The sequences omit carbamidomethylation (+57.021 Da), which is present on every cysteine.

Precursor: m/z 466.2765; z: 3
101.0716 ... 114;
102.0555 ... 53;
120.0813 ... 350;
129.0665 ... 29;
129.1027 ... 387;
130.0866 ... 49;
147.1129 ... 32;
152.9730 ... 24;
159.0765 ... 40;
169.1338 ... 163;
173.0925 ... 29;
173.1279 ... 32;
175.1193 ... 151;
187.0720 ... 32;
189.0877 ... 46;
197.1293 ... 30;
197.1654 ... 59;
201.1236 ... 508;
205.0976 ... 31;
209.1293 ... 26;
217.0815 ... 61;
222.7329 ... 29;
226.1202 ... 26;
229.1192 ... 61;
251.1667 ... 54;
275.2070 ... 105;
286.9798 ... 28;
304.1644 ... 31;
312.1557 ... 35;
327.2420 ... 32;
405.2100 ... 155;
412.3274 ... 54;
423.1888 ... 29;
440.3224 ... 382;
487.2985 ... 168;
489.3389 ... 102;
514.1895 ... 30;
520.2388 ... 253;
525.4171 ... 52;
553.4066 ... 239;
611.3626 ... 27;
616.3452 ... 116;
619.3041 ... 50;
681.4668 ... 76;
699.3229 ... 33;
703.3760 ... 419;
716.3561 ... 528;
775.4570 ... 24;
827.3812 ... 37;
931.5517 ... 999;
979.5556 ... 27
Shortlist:
1. KVVIIQPVDSGNK | confident, 99%
Elemental formula: C62H109N17O19
Theoretical neutral mass: 1395.8086 Da
Error: -0.6 ppm
Intensity explained: 38%
Bonds covered: 8 of 12
From protein: 60S ribosomal protein L27 (BJF96_g5048, A0A2J8EWI2)
Position in protein: 21-33
Protein's organism: Verticillium dahliae
Order taken from the database: K1-V3, S10-N12
Fragment matches:
101.0716 ... 114 "Q immonium";
102.0555 ... 53 "?";
120.0813 ... 350 "?";
129.0665 ... 29 "?";
129.1027 ... 387 "y1-H2O+";
130.0866 ... 49 "y1-NH3+";
147.1129 ... 32 "y1+";
152.9730 ... 24 "?";
159.0765 ... 40 "?";
169.1338 ... 163 "?";
173.0925 ... 29 "?";
173.1279 ... 32 "?";
175.1193 ... 151 "?";
187.0720 ... 32 "?";
189.0877 ... 46 "?";
197.1293 ... 30 "?";
197.1654 ... 59 "?";
201.1236 ... 508 "?";
205.0976 ... 31 "?";
209.1293 ... 26 "?";
217.0815 ... 61 "?";
222.7329 ... 29 "?";
226.1202 ... 26 "?";
229.1192 ... 61 "?";
251.1667 ... 54 "?";
275.2070 ... 105 "?";
286.9798 ... 28 "?";
304.1644 ... 31 "?";
312.1557 ... 35 "int PVD";
327.2420 ... 32 "b3+";
405.2100 ... 155 "y4+";
412.3274 ... 54 "a4+";
423.1888 ... 29 "?";
440.3224 ... 382 "b4+";
487.2985 ... 168 "?";
489.3389 ... 102 "?";
514.1895 ... 30 "?";
520.2388 ... 253 "y5+";
525.4171 ... 52 "?";
553.4066 ... 239 "b5+";
611.3626 ... 27 "?";
616.3452 ... 116 "?";
619.3041 ... 50 "y6+";
681.4668 ... 76 "b6+";
699.3229 ... 33 "y7-NH3+";
703.3760 ... 419 "?";
716.3561 ... 528 "y7+";
775.4570 ... 24 "?";
827.3812 ... 37 "y8-NH3+";
931.5517 ... 999 "?";
979.5556 ... 27 "?"

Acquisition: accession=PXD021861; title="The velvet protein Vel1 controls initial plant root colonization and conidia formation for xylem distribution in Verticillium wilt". Sample origin: Verticillium dahliae JR2. Experimental condition: strain: JR2; material: mycelium; medium: potato dextrose medium; time: 72 h growth; extract: GFP-Trap affinity pull-down. enzyme=trypsin. Note that the instrument was Q Exactive HF. Peaks come from MaxQuant's processed lists, in which most multiply charged fragments are given as 1+.